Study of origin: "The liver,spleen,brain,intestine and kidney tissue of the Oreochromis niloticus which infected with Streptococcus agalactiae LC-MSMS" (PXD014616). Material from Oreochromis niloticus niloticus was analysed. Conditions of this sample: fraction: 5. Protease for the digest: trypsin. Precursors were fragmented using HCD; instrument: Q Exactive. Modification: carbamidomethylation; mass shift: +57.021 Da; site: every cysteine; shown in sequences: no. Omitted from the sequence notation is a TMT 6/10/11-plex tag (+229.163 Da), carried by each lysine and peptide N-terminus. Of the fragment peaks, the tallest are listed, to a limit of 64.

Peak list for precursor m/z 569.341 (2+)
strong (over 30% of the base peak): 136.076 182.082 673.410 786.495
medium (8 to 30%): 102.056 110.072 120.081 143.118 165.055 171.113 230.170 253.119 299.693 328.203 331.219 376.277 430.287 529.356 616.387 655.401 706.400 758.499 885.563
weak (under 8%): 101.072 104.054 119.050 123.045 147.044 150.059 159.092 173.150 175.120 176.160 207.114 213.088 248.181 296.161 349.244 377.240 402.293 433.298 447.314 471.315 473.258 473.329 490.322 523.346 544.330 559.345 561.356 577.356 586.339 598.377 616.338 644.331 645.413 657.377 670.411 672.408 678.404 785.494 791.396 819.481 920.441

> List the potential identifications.
TVVSGLVAY
Chance of being right: 99%

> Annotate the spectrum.
136.076  immonium Y
143.118  int. GL-CO
171.113  int. GL
182.082  y1
230.170  tag ion
253.119  y2
331.219  b1
402.293  a2
430.287  b2
529.356  b3
598.377  b4-H2O
616.387  b4
645.413  a5
655.401  b5-H2O
673.410  b5
758.499  a6
786.495  b6
885.563  b7

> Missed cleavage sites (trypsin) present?
None were missed.

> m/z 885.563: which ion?
The peak at m/z 885.563 is the ion b7, which here means the first 7 residues (TVVSGLV), charge 1+.

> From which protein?
Tyrosine--tRNA ligase (YARS1, I3KE30), residues 408 to 416.

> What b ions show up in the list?
b1, b2, b3, b4, b5, b6 and b7.